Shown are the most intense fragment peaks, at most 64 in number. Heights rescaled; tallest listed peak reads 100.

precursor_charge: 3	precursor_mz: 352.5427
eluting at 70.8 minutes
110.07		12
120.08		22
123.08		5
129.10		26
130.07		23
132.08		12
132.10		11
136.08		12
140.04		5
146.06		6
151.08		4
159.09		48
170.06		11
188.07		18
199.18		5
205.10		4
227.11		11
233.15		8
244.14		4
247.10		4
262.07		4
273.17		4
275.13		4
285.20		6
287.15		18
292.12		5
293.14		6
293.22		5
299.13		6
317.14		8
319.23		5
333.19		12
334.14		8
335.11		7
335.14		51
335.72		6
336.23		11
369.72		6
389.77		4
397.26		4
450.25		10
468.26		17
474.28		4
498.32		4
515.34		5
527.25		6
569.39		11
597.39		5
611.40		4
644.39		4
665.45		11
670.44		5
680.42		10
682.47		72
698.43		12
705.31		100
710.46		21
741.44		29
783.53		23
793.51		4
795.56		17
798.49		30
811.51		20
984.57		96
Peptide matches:
#1 ASRPGLRLW (confidence 99%)
Mods: none | Elemental formula: C48H78N16O11 | Precursor error: +2.5 ppm | Bonds covered: 6 of 8 | Species: Homo sapiens | Order not fixed by the main ion series: S2-R3, G5-L6
Peak annotations: 984.57 [y8], 159.09 [imm(W)], 741.44 [y6], 369.72 [b7 2+], 205.10 [y1], 474.28 [y3], 644.39 [y5]

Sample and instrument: The biological material was derived from Homo sapiens. Sample conditions: material: primary tumor tissue (colon); clinical group: colorectal adenocarcinoma; extract: HLA class I peptides (W6/32 immunoprecipitation). Was there a digestion step? No, the peptides were measured without protease treatment. Measured on Orbitrap Ascend.